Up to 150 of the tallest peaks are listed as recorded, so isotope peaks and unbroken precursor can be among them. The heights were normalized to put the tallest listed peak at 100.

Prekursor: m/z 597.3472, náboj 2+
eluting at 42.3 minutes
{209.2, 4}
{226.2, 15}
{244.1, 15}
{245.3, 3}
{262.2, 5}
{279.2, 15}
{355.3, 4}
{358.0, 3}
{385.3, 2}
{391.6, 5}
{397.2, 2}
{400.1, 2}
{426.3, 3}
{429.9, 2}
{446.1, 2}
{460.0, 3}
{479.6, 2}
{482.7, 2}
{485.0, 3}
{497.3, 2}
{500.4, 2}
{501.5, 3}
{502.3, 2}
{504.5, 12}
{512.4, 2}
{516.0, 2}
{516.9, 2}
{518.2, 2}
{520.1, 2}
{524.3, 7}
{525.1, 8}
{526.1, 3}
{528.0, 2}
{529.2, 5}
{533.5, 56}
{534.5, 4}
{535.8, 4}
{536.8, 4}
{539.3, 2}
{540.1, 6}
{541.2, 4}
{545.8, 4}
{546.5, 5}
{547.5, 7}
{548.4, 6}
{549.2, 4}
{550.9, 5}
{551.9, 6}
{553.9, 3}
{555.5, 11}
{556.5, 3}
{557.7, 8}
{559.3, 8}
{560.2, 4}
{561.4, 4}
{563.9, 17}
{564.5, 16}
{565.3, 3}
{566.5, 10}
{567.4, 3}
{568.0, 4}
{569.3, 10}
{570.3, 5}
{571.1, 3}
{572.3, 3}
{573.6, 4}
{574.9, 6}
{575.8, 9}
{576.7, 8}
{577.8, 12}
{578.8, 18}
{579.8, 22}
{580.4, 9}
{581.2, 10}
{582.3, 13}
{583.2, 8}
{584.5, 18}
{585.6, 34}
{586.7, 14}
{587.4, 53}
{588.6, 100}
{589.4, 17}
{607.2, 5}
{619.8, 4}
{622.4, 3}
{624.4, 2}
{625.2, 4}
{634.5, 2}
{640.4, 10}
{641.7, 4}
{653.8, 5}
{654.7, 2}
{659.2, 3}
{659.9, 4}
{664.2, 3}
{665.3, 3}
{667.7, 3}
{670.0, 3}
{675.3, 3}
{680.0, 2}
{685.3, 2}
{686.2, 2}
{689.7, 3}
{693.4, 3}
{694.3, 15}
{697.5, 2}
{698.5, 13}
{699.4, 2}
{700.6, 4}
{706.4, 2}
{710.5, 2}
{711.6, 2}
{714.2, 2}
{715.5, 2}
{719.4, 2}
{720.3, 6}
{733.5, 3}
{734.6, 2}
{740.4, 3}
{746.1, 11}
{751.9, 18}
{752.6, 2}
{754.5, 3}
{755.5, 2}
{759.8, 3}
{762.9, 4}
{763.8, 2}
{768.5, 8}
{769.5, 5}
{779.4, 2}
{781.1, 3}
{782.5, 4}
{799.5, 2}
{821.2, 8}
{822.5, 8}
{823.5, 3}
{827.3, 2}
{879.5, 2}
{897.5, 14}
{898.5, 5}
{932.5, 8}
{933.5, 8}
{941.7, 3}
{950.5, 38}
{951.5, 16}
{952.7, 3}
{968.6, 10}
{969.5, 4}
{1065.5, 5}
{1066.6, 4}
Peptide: KPAEKAPVEPK
Conf.: 99%
Close rivals: none close
Modified residues: none; Chemical formula: C54H92N14O16; Mass error: -1.4 ppm; Cleavages seen: 7 of 10; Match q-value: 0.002; Neutral mass: 1192.680 Da; Residues the ladder does not order: P7-E9, P10-K11
Matched peaks: b2-NH3 (209.2) | b2 (226.2) | y2 (244.1) | b3-H2O (279.2) | b4 (426.3) | y10 2+ (533.5) | y5 (569.3) | y5 M+1 (570.3) | parent-H2O 2+ (588.6) | y6 (640.4) | y7 (768.5) | y8 (897.5) | y8 M+1 (898.5) | b9-H2O (932.5) | b9-NH3 (933.5) | b9 (950.5) | b9 M+1 (951.5) | y9 (968.6) | y9 M+1 (969.5)

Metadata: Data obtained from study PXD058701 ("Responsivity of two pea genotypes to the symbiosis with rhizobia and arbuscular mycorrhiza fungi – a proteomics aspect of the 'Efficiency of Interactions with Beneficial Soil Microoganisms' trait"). The sample was sourced from Lathyrus oleraceus. Conditions of this sample: strain: k-8274 (cv. Vendevil, highly responsive); material: root; treatment: Rhizobium leguminosarum bv. viciae RCAM 1026 + arbuscular mycorrhizal fungi; time: 4 weeks growth; medium: non-sterile soil. The peptides result from digestion with trypsin. Fragmentation: CID; instrument: LTQ Orbitrap. MS2 resolution: low (0.5 m/z tolerance).